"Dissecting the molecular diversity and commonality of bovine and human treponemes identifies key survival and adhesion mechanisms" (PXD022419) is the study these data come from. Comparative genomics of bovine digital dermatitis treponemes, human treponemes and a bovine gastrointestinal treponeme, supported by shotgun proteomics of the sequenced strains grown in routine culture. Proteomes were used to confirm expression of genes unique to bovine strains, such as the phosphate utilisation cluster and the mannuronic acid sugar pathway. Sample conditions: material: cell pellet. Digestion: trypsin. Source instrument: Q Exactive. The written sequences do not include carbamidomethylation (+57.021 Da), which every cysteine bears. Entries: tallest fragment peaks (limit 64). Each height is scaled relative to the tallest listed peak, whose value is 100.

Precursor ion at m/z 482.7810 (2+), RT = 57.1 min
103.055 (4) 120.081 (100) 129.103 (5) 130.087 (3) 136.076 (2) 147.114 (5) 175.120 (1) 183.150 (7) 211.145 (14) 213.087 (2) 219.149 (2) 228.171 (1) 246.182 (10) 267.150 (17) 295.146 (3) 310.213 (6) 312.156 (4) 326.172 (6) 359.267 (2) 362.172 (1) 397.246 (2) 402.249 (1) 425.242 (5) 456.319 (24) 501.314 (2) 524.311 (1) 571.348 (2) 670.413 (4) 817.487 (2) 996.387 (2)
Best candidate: FFVDPLVK
Confidence in the match: 0.99
Backbone bonds with an ion: 7 of 7
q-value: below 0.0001
From protein: CDP-alcohol phosphatidyltransferase (FUT82_00135, A0A0B7GYA5)
Stretches of unproven order: none
Fragment matches: 120.08 = imm(F), 129.10 = y1-H2O, 130.09 = y1-NH3, 147.11 = y1, 183.15 = int PL-CO, 211.15 = int PL, 213.09 = int DP, 228.17 = y2-H2O, 246.18 = y2, 267.15 = a2, 295.15 = b2, 310.21 = int PLV, 312.16 = int VDP, 326.17 = int DPL, 359.27 = y3, 362.17 = int FVD, 425.24 = int VDPL, 456.32 = y4, 571.35 = y5, 670.41 = y6, 817.49 = y7